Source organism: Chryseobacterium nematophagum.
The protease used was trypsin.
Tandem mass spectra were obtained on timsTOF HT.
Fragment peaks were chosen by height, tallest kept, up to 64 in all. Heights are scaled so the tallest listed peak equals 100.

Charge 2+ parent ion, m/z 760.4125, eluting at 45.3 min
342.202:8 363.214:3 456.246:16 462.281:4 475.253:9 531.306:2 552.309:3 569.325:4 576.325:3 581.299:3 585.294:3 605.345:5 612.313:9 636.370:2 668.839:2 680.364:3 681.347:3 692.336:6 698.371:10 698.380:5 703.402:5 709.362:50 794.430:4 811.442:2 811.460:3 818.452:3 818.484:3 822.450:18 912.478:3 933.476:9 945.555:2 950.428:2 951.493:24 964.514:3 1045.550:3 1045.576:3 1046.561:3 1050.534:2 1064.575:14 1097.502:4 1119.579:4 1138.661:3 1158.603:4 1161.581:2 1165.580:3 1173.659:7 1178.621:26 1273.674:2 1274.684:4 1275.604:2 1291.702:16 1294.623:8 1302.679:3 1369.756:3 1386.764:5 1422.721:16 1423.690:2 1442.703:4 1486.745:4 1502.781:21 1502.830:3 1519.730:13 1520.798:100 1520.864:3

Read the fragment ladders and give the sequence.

The precursor is at m/z 760.4125, its charge is 2+, and its neutral mass is 1518.810 Da.

y series (read from the C-terminus; start 19.018, water plus a proton):
y(n) 475.253: +456.235 = a stretch that the mass alone does not identify
y(n) 612.313: +137.060 = H
y(n) 709.362: +97.049 = P
y(n) 822.450: +113.088 = L/I
y(n) 951.493: +129.043 = E
y(n) 1064.575: +113.082 = L/I
y(n) 1178.621: +114.046 = N
y(n) 1291.702: +113.081 = L/I
From the final y ion to the full peptide (MH+): 228.12 = perhaps D + L/I, or E + V (order unknown)

b series | from N-terminus | start H+ (1.007):
b(n) 342.202: +341.195 = a stretch that the mass alone does not identify
b(n) 456.246: +114.044 = N
b(n) 569.325: +113.079 = L/I
b(n) 698.371: +129.046 = E
b(n) 811.460: +113.089 = L/I
b(n) 1045.576: +234.116 = perhaps A + Y, or F + S, or H + P (order unknown)
b(n) 1173.659: +128.083 = K
b(n) 1386.764: +213.105 = perhaps G + R, or N + V (order unknown)
Last b -> MH+ - H2O (whole peptide): 115.04 = D

From these steps alone: [228.12]LNLELPHK[213.105]D. L is written for L/I.

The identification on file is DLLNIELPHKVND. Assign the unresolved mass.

Gap 228.12 -> DL (228.111)
Gap 213.105 -> VN (213.111)
The whole peptide comes to 1518.804 Da, against 1518.810 measured.

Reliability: confident
Interpreted peaks: b3 at 342.202; PHK internal at 363.214; b4 at 456.246; PHKV internal at 462.281; y4 at 475.253; b5-NH3 at 552.309; b5 at 569.325; PHKVN internal at 576.325; y10-NH3++ at 581.299; y5 at 612.313; b6-H2O at 680.364; b6-NH3 at 681.347; y6-NH3 at 692.336; b6 at 698.371; y6 at 709.362; b7-NH3 at 794.430; b7 at 811.460; y7 at 822.450; y8-H2O at 933.476; y8 at 951.493; b9 at 1045.576; y9-H2O at 1046.561; y9 at 1064.575; y10-NH3 at 1161.581; b10 at 1173.659; y10 at 1178.621; y11-H2O at 1273.674; y11-NH3 at 1274.684; y11 at 1291.702; b12-NH3 at 1369.756; b12 at 1386.764